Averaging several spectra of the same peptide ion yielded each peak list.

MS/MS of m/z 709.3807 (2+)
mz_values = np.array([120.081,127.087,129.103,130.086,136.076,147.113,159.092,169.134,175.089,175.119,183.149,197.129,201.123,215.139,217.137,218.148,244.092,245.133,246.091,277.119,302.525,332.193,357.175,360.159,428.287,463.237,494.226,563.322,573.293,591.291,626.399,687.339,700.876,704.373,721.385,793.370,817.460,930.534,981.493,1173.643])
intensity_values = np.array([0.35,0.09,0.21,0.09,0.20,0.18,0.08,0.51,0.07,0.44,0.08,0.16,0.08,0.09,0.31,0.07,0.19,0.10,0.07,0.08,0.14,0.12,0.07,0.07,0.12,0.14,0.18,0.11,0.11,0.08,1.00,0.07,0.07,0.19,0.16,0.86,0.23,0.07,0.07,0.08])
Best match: IMDQIILQMGQK (99%)
Mods: none
Calculated mass: 1416.7469 Da
Backbone bonds with an ion: 9 of 11
Taxon: Escherichia coli
Residues the ladder does not order: I1-M2, G10-Q11
Assigned peaks: {"a2": 217.137, "y7": 817.460, "y1-18": 129.103, "y6": 704.373, "y1": 147.113, "y4": 463.237, "y3": 332.193, "b2": 245.133, "y1-17": 130.086, "y10": 1173.643, "y5": 591.291, "internal-DQI": 357.175, "y6-17": 687.339, "prec-17^2": 700.876, "b3": 360.159, "y8": 930.534}

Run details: Organism(s): Escherichia coli. The fragments were produced by HCD.